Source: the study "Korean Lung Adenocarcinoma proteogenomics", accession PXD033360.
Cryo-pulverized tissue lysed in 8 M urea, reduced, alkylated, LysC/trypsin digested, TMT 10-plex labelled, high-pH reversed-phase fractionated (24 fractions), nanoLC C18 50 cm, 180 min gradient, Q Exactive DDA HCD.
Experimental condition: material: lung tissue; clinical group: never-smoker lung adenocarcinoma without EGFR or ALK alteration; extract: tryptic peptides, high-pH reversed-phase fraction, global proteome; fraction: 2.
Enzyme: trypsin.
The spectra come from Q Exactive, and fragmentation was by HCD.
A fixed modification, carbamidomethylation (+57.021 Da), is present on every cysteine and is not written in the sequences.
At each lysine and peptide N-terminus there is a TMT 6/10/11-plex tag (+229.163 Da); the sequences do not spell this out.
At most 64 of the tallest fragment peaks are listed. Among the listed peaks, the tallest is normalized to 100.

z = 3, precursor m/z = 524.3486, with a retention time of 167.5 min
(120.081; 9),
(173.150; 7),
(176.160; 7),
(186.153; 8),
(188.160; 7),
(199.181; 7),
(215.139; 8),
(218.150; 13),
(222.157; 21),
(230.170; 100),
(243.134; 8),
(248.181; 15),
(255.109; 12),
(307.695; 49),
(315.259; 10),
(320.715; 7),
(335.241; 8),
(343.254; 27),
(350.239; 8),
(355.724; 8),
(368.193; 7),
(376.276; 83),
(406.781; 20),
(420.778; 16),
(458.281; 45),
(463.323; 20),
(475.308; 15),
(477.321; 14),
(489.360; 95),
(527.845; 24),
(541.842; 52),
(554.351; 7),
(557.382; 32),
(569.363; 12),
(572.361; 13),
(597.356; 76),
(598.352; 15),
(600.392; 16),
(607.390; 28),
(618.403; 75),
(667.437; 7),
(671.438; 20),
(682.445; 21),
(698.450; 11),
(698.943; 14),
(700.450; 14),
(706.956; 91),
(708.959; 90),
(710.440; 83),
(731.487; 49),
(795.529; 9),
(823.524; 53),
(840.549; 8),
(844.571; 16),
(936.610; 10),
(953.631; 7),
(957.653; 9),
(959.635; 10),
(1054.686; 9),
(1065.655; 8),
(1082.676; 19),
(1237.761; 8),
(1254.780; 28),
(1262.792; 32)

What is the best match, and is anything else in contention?
IDRLILELK, probability 0.90; or LDRLLLELK, probability 0.05

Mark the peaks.
215.139 = LE-CO internal, 230.170 = cleaved tag, 243.134 = LE internal, 307.695 = b3++, 315.259 = a1, 343.254 = b1, 355.724 = b4-NH3++, 376.276 = y1, 420.778 = b5++, 458.281 = b2, 477.321 = b6++, 489.360 = y2, 541.842 = b7++, 557.382 = y7++, 597.356 = b3-NH3, 600.392 = y3-H2O, 618.403 = y3, 710.440 = b4-NH3, 731.487 = y4, 823.524 = b5-NH3, 840.549 = b5, 844.571 = y5, 936.610 = b6-NH3, 953.631 = b6, 957.653 = y6, 1054.686 = a7, 1065.655 = b7-NH3, 1082.676 = b7

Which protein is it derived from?
116 kDa U5 small nuclear ribonucleoprotein component (EFTUD2, Q15029), residues 260 to 268; number of other genes with the same peptide: 1.

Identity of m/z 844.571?
It is y5 at m/z 844.571: the last 5 residues (ILELK), charge 1+.

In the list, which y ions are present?
y1, y2, y3, y4, y5, y6 and y7.

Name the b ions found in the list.
b1, b2, b3, b5, b6 and b7.